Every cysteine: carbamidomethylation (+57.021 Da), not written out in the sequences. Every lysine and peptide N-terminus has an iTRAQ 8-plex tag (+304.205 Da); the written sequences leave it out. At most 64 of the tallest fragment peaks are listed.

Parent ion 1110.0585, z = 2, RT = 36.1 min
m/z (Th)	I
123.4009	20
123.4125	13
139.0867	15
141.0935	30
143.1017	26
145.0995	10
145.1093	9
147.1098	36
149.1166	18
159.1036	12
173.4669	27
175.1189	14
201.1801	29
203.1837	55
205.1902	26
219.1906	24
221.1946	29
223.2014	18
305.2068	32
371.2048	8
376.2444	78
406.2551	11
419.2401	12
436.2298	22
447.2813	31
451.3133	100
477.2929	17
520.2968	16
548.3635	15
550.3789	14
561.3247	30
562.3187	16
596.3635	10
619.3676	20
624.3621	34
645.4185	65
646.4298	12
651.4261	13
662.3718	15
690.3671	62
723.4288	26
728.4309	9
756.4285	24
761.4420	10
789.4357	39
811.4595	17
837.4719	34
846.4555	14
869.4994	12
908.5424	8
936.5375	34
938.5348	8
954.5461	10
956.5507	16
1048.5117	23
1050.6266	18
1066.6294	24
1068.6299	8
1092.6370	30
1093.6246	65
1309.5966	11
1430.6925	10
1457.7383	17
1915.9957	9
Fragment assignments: y1 (451.3133), y2 (550.3789), y3 (651.4261), y4 (811.4595), y10 (1430.6925), b1 (376.2444), b2 (447.2813), b3 (561.3247), b4 (690.3671), b5 (789.4357), b6 (846.4555), b8 (1048.5117), b10 (1309.5966), a4 (662.3718), a5 (761.4420)
Assignment: AANEVGSDTCVCTVK
Match probability: 99%
Calculated monoisotopic mass: 2218.1183 Da; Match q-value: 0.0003; Measured neutral mass: 2218.102 Da; Order not fixed by the main ion series: S7-D8, T9-C10

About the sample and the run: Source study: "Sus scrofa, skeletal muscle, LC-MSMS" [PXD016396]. Species: Sus scrofa domesticus. Conditions of this sample: run type: fraction series; strain: Duroc x Landrace x Large White crossbred; material: longissimus dorsi skeletal muscle; multiplexed diets: control (1.31% lysine), lysine deficiency (0.83% lysine), lysine rescue, pooled reference; fraction: 8. Cleavage enzyme: trypsin. Instrument and fragmentation method: Orbitrap Fusion, HCD.